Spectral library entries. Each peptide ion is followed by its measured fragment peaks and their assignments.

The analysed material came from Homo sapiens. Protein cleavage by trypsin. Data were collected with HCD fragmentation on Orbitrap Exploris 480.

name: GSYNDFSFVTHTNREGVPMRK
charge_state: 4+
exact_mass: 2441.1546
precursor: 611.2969
120.081 [0.474] <Imm-F>
129.102 [0.410] <y(1)-H2O>
130.086 [0.058] <y(1)-NH3>
131.082 [0.039]
136.076 [1.000] <Imm-Y>
141.066 [0.040]
143.118 [0.060]
145.060 [0.056] <b(2)>
147.113 [0.089] <y(1)>
155.082 [0.040]
157.096 [0.071] <internal GV>
159.076 [0.040]
169.134 [0.056]
173.129 [0.054] <internal VT-CO>
175.119 [0.102]
185.165 [0.037]
186.124 [0.045]
201.123 [0.087] <internal VT>
207.113 [0.047] <internal FS-CO>
213.160 [0.035]
223.108 [0.086]
228.453 [0.037]
228.485 [0.036]
230.077 [0.078] <internal ND>
233.132 [0.162]
235.107 [0.102] <internal FS>
256.094 [0.056]
261.126 [0.048]
272.171 [0.039]
278.113 [0.041] <internal YN>
284.124 [0.088]
286.140 [0.116] <internal EGV>
355.198 [0.034]
356.070 [0.038]
377.147 [0.041] <internal NDF>
385.208 [0.034]
508.297 [0.038]
531.307 [0.045] <y(4)>
540.650 [0.035]
543.789 [0.034] <y(9)^2>
544.281 [0.042]
547.302 [0.045]
557.963 [0.035] <y(14)^3>
579.295 [0.036]
586.972 [0.067] <y(15)^3>
587.301 [0.089] <y(15)^3 M+1>
589.311 [0.037]
594.320 [0.085] <y(10)^2>
604.977 [0.042]
618.344 [0.066]
628.825 [0.042]
635.992 [0.063] <y(16)^3>
641.320 [0.039]
641.653 [0.054]
649.324 [0.087]
662.848 [0.120] <y(11)^2>
663.340 [0.088]
667.875 [0.075]
668.359 [0.049]
674.344 [0.041] <y(17)^3>
685.004 [0.057]
688.370 [0.034]
689.373 [0.048]
691.359 [0.041]
698.858 [0.054]
704.355 [0.042]
704.856 [0.055] <y(12)-NH3^2>
710.372 [0.083]
711.368 [0.089]
712.689 [0.036]
713.372 [0.315] <y(12)^2>
718.672 [0.033]
721.864 [0.074]
723.030 [0.046]
724.411 [0.098]
754.394 [0.034] <y(13)-NH3^2>
761.376 [0.046]
762.906 [0.201] <y(13)^2>
772.390 [0.035]
773.945 [0.037]
775.379 [0.061]
776.393 [0.084]
777.382 [0.034]
786.419 [0.039]
787.428 [0.047]
815.919 [0.079]
830.434 [0.039]
836.439 [0.177] <y(14)^2>
839.381 [0.106]
843.454 [0.067]
858.447 [0.060]
866.979 [0.074]
871.448 [0.067] <y(15)-NH3^2>
874.461 [0.037]
879.958 [0.293] <y(15)^2>
953.488 [0.122] <y(16)^2>
961.493 [0.128]
1006.527 [0.036]
1011.004 [0.051] <y(17)^2>
1016.497 [0.035]
P(correct): 99%

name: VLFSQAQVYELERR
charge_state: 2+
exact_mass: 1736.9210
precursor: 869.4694
120.081 [0.223] <Imm-F>
126.055 [0.121]
129.102 [0.216]
130.065 [0.063]
136.076 [0.180] <Imm-Y>
147.113 [0.075]
157.134 [0.074]
167.118 [0.137]
175.119 [0.449] <y(1)>
185.129 [0.080]
185.165 [0.282] <a(2)>
186.125 [0.070]
195.112 [0.120]
213.160 [0.326] <b(2)>
216.098 [0.066]
226.118 [0.052]
228.470 [0.356]
235.111 [0.053]
264.170 [0.075]
299.172 [0.120] <internal AQV>
331.220 [0.240] <y(2)>
360.226 [0.069] <b(3)>
443.557 [0.098]
443.892 [0.136]
444.227 [0.078]
452.889 [0.075]
453.224 [0.216]
453.557 [0.122]
476.246 [0.050] <internal LFSQ>
477.228 [0.065]
485.238 [0.047]
485.576 [0.111]
485.911 [0.064]
508.259 [0.061]
508.594 [0.101]
508.929 [0.122]
509.264 [0.074]
517.586 [0.053]
518.261 [0.049]
540.945 [0.082]
541.281 [0.068]
541.611 [0.054]
573.340 [0.070] <y(4)>
582.310 [0.049] <y(9)^2>
594.309 [0.106]
610.296 [0.148]
610.803 [0.210]
646.357 [0.116] <b(6)>
647.338 [0.121]
656.832 [0.089]
657.332 [0.135]
664.835 [0.225]
665.335 [0.319]
670.826 [0.066]
678.831 [0.667]
679.331 [1.000]
685.363 [0.058] <y(5)-NH3>
689.853 [0.101] <y(11)^2>
695.356 [0.059]
721.833 [0.051]
727.857 [0.063]
730.354 [0.050]
742.348 [0.048]
754.879 [0.058] <y(12)-NH3^2>
763.388 [0.220] <y(12)^2>
774.410 [0.063] <b(7)>
778.370 [0.050]
810.404 [0.135]
819.922 [0.117] <y(13)^2>
821.909 [0.070]
842.419 [0.087]
848.428 [0.221] <y(6)-NH3>
852.444 [0.063]
860.461 [0.136] <prec-H2O^2>
860.957 [0.231] <prec-NH3^2>
865.455 [0.080] <y(6)>
873.487 [0.059] <b(8)>
893.518 [0.047]
947.493 [0.095] <y(7)-NH3>
964.520 [0.059] <y(7)>
1058.520 [0.051]
1062.479 [0.049]
1075.554 [0.153] <y(8)-NH3>
1092.567 [0.067] <y(8)>
1146.592 [0.184] <y(9)-NH3>
1163.610 [0.086] <y(9)>
1201.581 [0.084]
1204.588 [0.080]
1249.600 [0.058]
1274.641 [0.077] <y(10)-NH3>
1361.677 [0.158] <y(11)-NH3>
1378.694 [0.068] <y(11)>
1438.754 [0.050]
1508.737 [0.109] <y(12)-NH3>
1525.773 [0.073] <y(12)>
1563.807 [0.098] <b(13)>
1577.706 [0.052]
1578.708 [0.091]
1581.812 [0.113]
1665.744 [0.055]
P(correct): 99%

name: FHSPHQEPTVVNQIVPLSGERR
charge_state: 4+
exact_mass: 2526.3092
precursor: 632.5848
120.081 [0.348] <Imm-F>
129.102 [0.584]
130.065 [0.104]
130.086 [0.065]
136.076 [0.155]
147.113 [0.150]
155.119 [0.072]
159.092 [0.072]
166.061 [0.203]
166.114 [0.098] <y(2)^2>
171.113 [0.081] <internal PT-CO>
173.128 [0.105] <internal TV-CO>
175.119 [0.417] <y(1)>
181.098 [0.086] <internal PT-H2O>
199.107 [0.104] <internal PT>
199.181 [0.069]
201.123 [0.091] <internal TV>
225.098 [0.083] <internal HS>
228.469 [0.173]
235.075 [0.060]
235.119 [0.103] <internal PH>
243.109 [0.127] <internal NQ>
251.151 [0.096]
257.138 [0.134] <a(2)>
266.126 [0.087] <internal HQ>
268.108 [0.164]
285.134 [0.576] <b(2)>
289.646 [0.072]
294.141 [0.067]
312.156 [0.121]
331.220 [0.108] <y(2)>
350.102 [0.078]
353.675 [0.074]
358.656 [0.115]
367.670 [0.181] <b(6)^2>
372.167 [0.125] <b(3)>
395.167 [0.064] <internal HQE>
407.730 [0.332] <y(7)^2>
432.193 [0.234] <b(7)^2>
457.263 [0.172] <y(8)^2>
492.217 [0.103] <internal PHQE>
513.807 [0.218] <y(9)^2>
522.235 [0.201] <b(9)-H2O^2>
531.242 [0.163] <b(9)^2>
533.234 [0.071]
550.262 [0.147]
555.652 [0.109] <y(15)^3>
560.350 [0.099]
569.319 [0.065] <y(10)-NH3^2>
571.773 [0.109] <b(10)-H2O^2>
573.338 [0.098]
577.834 [0.184] <y(10)^2>
578.348 [0.101]
579.248 [0.095]
580.776 [0.114] <b(10)^2>
604.308 [0.058] <y(5)>
605.297 [0.071]
606.277 [0.166] <b(5)>
618.324 [0.068]
623.312 [0.066]
624.310 [0.074]
626.339 [0.078] <y(11)-NH3^2>
630.315 [0.091] <b(11)^2>
634.856 [0.615] <y(11)^2>
640.341 [0.186] <internal PLSGER>
684.391 [0.569] <y(12)^2>
687.041 [0.218] <y(18)^3>
687.367 [0.157]
690.359 [0.062]
705.875 [0.071]
716.379 [0.515]
717.393 [0.089] <y(6)>
733.931 [0.236] <y(13)^2>
734.445 [0.143]
784.449 [0.247] <y(14)^2>
785.435 [0.064]
792.901 [0.097]
797.433 [0.220] <y(7)-NH3>
806.348 [0.058]
814.452 [0.302] <y(7)>
820.347 [0.078]
823.964 [0.074] <y(15)-H2O^2>
824.472 [0.155] <y(15)-NH3^2>
831.404 [0.265]
832.975 [1.000] <y(15)^2>
849.455 [0.128]
863.380 [0.163] <b(7)>
878.442 [0.108]
879.459 [0.058]
884.963 [0.096]
888.481 [0.071] <y(16)-H2O^2>
896.486 [0.063] <y(8)-NH3>
897.500 [0.246] <y(16)^2>
905.474 [0.083]
913.521 [0.104] <y(8)>
953.518 [0.077]
961.529 [0.127] <y(17)^2>
978.436 [0.080]
1065.476 [0.115]
1152.505 [0.078]
P(correct): 99%

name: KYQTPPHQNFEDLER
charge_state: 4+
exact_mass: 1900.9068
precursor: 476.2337
120.081 [1.000] <Imm-F>
129.066 [0.154]
129.102 [0.888]
130.086 [0.126]
136.076 [0.632] <Imm-Y>
141.102 [0.090]
147.113 [0.120]
158.093 [0.078] <y(1)-NH3>
169.098 [0.087]
169.134 [0.231]
175.119 [0.741] <y(1)>
177.102 [0.087]
180.102 [0.156]
183.114 [0.079]
183.149 [0.240]
189.066 [0.083]
193.098 [0.083]
201.124 [0.109]
202.635 [0.197]
211.146 [0.136]
223.155 [0.093]
226.155 [0.183]
228.459 [0.371]
228.491 [0.123]
233.132 [0.319]
251.151 [0.145]
255.146 [0.081]
261.128 [0.100]
272.172 [0.580]
274.136 [0.083]
274.664 [0.104]
288.205 [0.077]
304.162 [0.218] <y(2)>
308.677 [0.131]
316.181 [0.079]
327.203 [0.188]
338.183 [0.102]
339.236 [0.075]
361.200 [0.081]
377.195 [0.236]
391.200 [0.486]
399.697 [0.103]
400.719 [0.090]
401.216 [0.114]
404.262 [0.088]
408.191 [0.108]
413.697 [0.215]
417.246 [0.400] <y(3)>
449.245 [0.627]
449.566 [0.105]
454.903 [0.354]
455.566 [0.100]
459.744 [0.091]
459.994 [0.154]
460.234 [0.076] <internal PPHQ>
470.240 [0.287]
490.241 [0.130]
490.751 [0.138] <b(8)^2>
514.299 [0.096]
515.288 [0.089]
518.227 [0.073]
532.275 [0.444] <y(4)>
534.337 [0.125]
539.259 [0.080] <b(9)-NH3^2>
547.273 [0.136]
547.771 [0.339] <b(9)^2>
548.322 [0.851]
574.277 [0.105] <internal PPHQN>
575.328 [0.292]
579.802 [0.081]
588.352 [0.293]
589.346 [0.111]
597.337 [0.075]
604.277 [0.275]
605.289 [0.077]
607.320 [0.296]
616.347 [0.536]
621.313 [0.162] <b(10)^2>
623.832 [0.163]
630.270 [0.078]
632.344 [0.692]
643.301 [0.094] <y(5)-H2O>
656.330 [0.109]
661.322 [0.131] <y(5)>
664.343 [0.702]
689.334 [0.111]
695.353 [0.080]
704.343 [0.155]
726.342 [0.092]
729.427 [0.138]
732.341 [0.428]
733.357 [0.115]
787.390 [0.081]
800.437 [0.209]
833.486 [0.109]
852.434 [0.079] <b(7)>
857.523 [0.105]
897.483 [0.225]
936.519 [0.096]
992.531 [0.103]
P(correct): 99%

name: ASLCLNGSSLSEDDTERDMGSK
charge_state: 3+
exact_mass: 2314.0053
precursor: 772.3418
120.081 [0.268]
129.102 [0.555] <y(1)-H2O>
130.086 [0.132] <y(1)-NH3>
131.081 [0.191] <a(2)>
136.076 [0.185]
141.066 [0.098] <b(2)-H2O>
141.102 [0.102]
147.113 [0.274] <y(1)>
159.077 [0.282] <b(2)>
169.098 [0.090]
169.134 [0.074]
172.071 [0.116] <internal NG>
173.128 [0.402] <internal SL-CO>
175.119 [0.165]
189.106 [0.343] <internal LC-CO>
190.053 [0.103]
201.123 [0.236] <internal SL>
214.083 [0.094]
217.101 [0.521] <internal LC>
226.119 [0.149]
228.135 [0.090] <internal LN>
228.479 [0.267]
233.165 [0.101]
234.145 [0.144] <y(2)>
254.150 [0.587] <b(3)-H2O>
272.160 [0.151] <b(3)>
291.166 [0.198] <y(3)>
295.141 [0.086]
304.132 [0.259] <internal SLC>
313.150 [0.103]
327.167 [0.098]
328.124 [0.106]
330.185 [0.075] <internal LCL>
347.175 [0.090] <a(4)>
357.157 [0.125] <b(4)-H2O>
375.169 [0.457] <b(4)>
399.207 [0.082]
417.218 [0.083] <internal SLCL>
422.206 [0.445] <y(4)>
470.245 [0.082] <b(5)-H2O>
563.293 [0.089]
685.264 [0.314]
685.783 [0.170]
693.333 [0.168] <y(6)>
717.363 [0.077]
741.822 [0.291] <y(13)^2>
763.357 [0.093]
785.338 [0.433] <y(14)^2>
808.431 [0.081]
808.934 [0.121]
812.412 [0.079]
813.921 [0.281]
814.423 [0.454]
822.378 [0.119] <y(7)>
828.855 [0.357] <y(15)^2>
848.362 [0.144] <y(16)-H2O^2>
857.364 [0.963] <y(16)^2>
858.349 [0.144]
896.875 [0.088]
905.386 [0.239] <y(17)-H2O^2>
905.872 [0.413] <y(17)-NH3^2>
906.356 [0.168]
914.378 [1.000] <y(17)^2>
914.861 [0.566]
915.489 [0.239]
923.422 [0.342] <y(8)>
942.485 [0.095]
942.985 [0.199]
962.413 [0.201] <y(18)-NH3^2>
970.925 [0.484] <y(18)^2>
971.950 [0.073]
976.430 [0.102]
978.515 [0.182]
983.490 [0.089]
1013.429 [0.104] <y(19)-H2O^2>
1013.922 [0.264] <y(19)-NH3^2>
1022.435 [0.713] <y(19)^2>
1023.403 [0.130]
1026.536 [0.118]
1027.042 [0.305]
1028.512 [0.081]
1038.454 [0.262] <y(9)>
1078.986 [0.106]
1079.471 [0.105]
1087.514 [0.101]
1136.450 [0.084] <y(10)-NH3>
1153.477 [0.370] <y(10)>
1188.641 [0.073]
1241.466 [0.083]
1264.517 [0.085] <y(11)-H2O>
1282.522 [0.302] <y(11)>
1292.525 [0.101]
1351.536 [0.132] <y(12)-H2O>
1369.555 [0.835] <y(12)>
1406.574 [0.094]
1482.639 [0.211] <y(13)>
1483.615 [0.119]
1569.658 [0.235] <y(14)>
1570.688 [0.083]
1713.721 [0.110] <y(16)>
P(correct): 99%